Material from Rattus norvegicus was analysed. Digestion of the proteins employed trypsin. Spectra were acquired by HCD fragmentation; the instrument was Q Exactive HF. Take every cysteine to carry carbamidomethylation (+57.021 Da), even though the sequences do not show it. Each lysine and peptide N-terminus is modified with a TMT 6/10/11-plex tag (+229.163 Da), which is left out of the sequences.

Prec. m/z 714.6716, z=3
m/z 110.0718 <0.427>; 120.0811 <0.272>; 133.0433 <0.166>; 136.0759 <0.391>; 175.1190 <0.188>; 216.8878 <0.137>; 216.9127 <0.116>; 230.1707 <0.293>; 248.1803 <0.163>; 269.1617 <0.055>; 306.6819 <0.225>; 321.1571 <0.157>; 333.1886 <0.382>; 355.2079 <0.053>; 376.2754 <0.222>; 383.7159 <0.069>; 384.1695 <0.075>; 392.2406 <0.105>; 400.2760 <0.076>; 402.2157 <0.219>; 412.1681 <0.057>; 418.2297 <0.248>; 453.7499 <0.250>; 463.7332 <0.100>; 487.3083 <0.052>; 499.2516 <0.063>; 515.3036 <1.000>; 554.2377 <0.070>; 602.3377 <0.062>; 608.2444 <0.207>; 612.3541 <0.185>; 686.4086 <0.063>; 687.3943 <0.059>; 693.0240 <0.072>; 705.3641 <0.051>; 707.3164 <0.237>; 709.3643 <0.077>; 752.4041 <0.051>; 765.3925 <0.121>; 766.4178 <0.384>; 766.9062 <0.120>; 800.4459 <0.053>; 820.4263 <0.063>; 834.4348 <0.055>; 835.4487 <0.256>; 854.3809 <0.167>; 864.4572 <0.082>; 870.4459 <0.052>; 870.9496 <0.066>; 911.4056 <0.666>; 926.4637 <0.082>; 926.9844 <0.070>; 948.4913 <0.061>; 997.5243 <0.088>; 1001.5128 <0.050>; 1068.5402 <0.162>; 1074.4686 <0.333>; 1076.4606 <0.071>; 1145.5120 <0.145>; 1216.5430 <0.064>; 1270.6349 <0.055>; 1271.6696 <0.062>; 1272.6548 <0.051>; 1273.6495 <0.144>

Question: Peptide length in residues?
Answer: 18 residues.

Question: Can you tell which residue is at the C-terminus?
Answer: Arginine [R].

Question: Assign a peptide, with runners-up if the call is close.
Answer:
1. GDIPPGCAAYGFVCDGTR 0.99

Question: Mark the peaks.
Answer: b_3 = 515.3036 | y_8 = 911.4056 | immonium Y = 136.0759 | b_6 = 766.4178 | y_3 = 333.1886 | y_9 = 1074.4686 | intact tag = 230.1707 | immonium F = 120.0811 | y_6 = 707.3164 | b_2 = 402.2157 | y_5 = 608.2444 | y_1 = 175.1190 | b_4 = 612.3541 | y_7 = 854.3809 | immonium C(cam) = 133.0433 | b_9 = 1068.5402 | y_10 = 1145.5120 | b_7 = 926.4637 | int. PPGCAA = 554.2377 | y_11 = 1216.5430 | int. PPGC = 412.1681 | a_3 = 487.3083

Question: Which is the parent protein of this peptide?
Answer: Host cell factor 1 (Hcfc1, D3ZN95), residues 76 to 93.

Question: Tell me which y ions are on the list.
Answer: y1, y3, y5, y6, y7, y8, y9, y10 and y11.